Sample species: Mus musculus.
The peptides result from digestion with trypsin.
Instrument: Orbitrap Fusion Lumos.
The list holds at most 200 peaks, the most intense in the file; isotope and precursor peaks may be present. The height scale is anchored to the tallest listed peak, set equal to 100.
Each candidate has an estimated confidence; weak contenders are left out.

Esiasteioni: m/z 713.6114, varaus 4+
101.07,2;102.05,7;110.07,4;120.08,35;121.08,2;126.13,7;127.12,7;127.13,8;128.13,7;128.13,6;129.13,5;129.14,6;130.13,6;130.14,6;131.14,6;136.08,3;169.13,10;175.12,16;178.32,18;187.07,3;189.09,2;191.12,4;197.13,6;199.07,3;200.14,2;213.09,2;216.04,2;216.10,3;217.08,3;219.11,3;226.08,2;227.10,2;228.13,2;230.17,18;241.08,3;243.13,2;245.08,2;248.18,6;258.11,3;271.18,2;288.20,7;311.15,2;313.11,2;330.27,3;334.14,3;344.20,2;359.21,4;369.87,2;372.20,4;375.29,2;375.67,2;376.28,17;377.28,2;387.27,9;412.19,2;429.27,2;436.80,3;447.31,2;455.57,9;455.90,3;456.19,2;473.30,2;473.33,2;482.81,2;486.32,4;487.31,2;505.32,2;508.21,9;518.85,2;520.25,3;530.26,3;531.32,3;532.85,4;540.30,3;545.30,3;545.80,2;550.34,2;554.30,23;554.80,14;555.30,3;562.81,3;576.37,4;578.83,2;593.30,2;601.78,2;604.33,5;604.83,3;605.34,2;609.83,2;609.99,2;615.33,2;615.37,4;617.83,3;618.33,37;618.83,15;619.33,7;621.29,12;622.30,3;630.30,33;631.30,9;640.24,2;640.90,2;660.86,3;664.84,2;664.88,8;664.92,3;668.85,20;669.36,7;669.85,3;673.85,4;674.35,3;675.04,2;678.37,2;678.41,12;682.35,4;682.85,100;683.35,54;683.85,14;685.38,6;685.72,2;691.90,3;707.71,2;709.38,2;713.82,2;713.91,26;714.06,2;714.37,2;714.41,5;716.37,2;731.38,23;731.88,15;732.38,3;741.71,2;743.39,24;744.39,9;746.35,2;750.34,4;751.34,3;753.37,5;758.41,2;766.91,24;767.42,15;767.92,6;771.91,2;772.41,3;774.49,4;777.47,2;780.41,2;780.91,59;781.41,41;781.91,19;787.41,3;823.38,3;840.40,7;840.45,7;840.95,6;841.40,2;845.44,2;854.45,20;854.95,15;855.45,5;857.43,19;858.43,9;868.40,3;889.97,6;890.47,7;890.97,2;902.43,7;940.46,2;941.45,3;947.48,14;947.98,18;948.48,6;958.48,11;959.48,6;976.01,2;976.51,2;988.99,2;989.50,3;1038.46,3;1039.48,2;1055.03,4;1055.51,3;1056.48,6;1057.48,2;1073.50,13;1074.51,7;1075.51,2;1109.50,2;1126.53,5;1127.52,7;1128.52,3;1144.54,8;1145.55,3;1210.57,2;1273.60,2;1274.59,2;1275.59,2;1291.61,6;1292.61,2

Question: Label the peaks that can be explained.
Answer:
682.85 → b7^2
780.91 → b9^2
683.35 → b7^2 isotope
781.41 → b9^2 isotope
618.33 → b6^2
120.08 → immonium F
630.30 → y4
743.39 → y5
731.38 → b8^2
554.30 → b5^2
854.45 → b10^2
781.91 → b9^2 2nd isotope
857.43 → y6
230.17 → tag ion
947.98 → b12^2 isotope
175.12 → y1
618.83 → b6^2 isotope
731.88 → b8^2 isotope
854.95 → b10^2 isotope
947.48 → b12^2
683.85 → b7^2 2nd isotope
554.80 → b5^2 isotope
1073.50 → y8
621.29 → b3
958.48 → y7
169.13 → int PV-CO
631.30 → int PVFADT
508.21 → b2
387.27 → y3
858.43 → y6 isotope
744.39 → y5 isotope
127.13 → reporter
1144.54 → y9
128.13 → reporter
102.05 → immonium E
127.12 → reporter
619.33 → b6^2 2nd isotope
288.20 → y2
1127.52 → y9-NH3
126.13 → reporter
890.47 → b11^2 isotope
1074.51 → y8 isotope
840.40 → y6-NH3
1056.48 → y8-NH3
128.13 → reporter
129.14 → reporter
197.13 → int PV
130.13 → reporter
130.14 → reporter
948.48 → b12^2 2nd isotope
889.97 → b11^2
1291.61 → y10
131.14 → reporter
959.48 → y7 isotope
855.45 → b10^2 2nd isotope
129.13 → reporter
1126.53 → y9-H2O
615.37 → int EK[TMT6plex]Q
191.12 → int FA-CO
372.20 → y5^2
673.85 → b7-H2O^2
750.34 → b4
359.21 → b1
486.32 → int K[TMT6plex]Q
1055.03 → b14^2
989.50 → b13-NH3^2
334.14 → int FAD
219.11 → int FA
199.07 → int DT-H2O
136.08 → immonium Y
751.34 → b4 isotope
217.08 → int DT
216.10 → int TN
941.45 → y7-NH3
622.30 → b3 isotope
1145.55 → y9 isotope
1128.52 → y9-NH3 isotope
772.41 → b9-NH3^2
674.35 → b7-H2O^2 isotope
530.26 → int PVFAD
258.11 → int QE
732.38 → b8^2 2nd isotope
545.30 → b5-H2O^2
187.07 → int AD
555.30 → b5^2 2nd isotope
487.31 → int EK[TMT6plex]
344.20 → int PVF
988.99 → b13-H2O^2
771.91 → b9-H2O^2
1292.61 → y10 isotope
890.97 → b11^2 2nd isotope
940.46 → y7-H2O
189.09 → int DT-CO
271.18 → y2-NH3
101.07 → immonium Q
227.10 → int EP
1057.48 → y8-NH3 isotope
845.44 → b10-H2O^2
216.04 → immonium Y(ph)
1274.59 → y10-NH3
121.08 → immonium F isotope
1273.60 → y10-H2O
545.80 → b5-H2O^2 isotope
841.40 → y6-NH3 isotope
200.14 → int NL-CO
228.13 → int NL
1075.51 → y8 2nd isotope
1275.59 → y10-NH3 isotope
456.19 → int LY[Phospho]V
243.13 → int LE
593.30 → a3

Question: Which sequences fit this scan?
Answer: [TMT6plex]-EC[Methylthio]LEK[TMT6plex]QEPVFADTNLY[Phospho]VLR
Confidence in the match: 99%

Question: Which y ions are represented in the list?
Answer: y1, y2, y3, y4, y5, y6, y7, y8, y9 and y10.

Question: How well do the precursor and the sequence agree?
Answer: m/z (calc) = 713.6098; error = +2.2 ppm.

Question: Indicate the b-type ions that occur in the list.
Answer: b1, b2, b3, b4, b5, b6, b7, b8, b9, b10, b11, b12 and b14.